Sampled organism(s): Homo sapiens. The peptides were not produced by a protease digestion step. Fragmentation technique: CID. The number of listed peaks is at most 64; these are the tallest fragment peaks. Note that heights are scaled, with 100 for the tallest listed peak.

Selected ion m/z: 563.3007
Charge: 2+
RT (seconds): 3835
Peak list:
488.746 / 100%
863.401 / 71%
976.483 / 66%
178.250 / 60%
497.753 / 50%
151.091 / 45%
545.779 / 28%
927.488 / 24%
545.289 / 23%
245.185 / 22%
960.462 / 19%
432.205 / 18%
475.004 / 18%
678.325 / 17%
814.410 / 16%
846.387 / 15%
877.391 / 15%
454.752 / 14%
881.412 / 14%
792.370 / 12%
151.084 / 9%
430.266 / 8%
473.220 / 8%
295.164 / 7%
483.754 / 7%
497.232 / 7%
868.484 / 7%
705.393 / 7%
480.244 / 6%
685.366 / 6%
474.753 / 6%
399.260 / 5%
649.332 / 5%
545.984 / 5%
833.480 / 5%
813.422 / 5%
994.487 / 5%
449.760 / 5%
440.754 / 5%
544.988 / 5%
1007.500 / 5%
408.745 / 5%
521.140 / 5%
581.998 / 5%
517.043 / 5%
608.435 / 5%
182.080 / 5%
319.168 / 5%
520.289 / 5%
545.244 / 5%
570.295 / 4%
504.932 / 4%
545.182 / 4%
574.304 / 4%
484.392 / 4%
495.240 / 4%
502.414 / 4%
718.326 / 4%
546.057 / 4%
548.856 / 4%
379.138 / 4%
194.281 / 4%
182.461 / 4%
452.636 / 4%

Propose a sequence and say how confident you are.
EYKFQNALL (prob. 0.99)

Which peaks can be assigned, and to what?
488.746 [b8-H2O(2+)] | 863.401 [b7-H2O] | 976.483 [b8-H2O] | 497.753 [b8(2+)] | 245.185 [y2] | 432.205 [b7-H2O(2+)] | 678.325 [b5-H2O] | 881.412 [b7] | 792.370 [b6-H2O] | 430.266 [y4] | 705.393 [y6] | 833.480 [y7] | 994.487 [b8]

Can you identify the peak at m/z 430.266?
For m/z 430.266, the assignment is y4: the last 4 residues (NALL), charge 1+.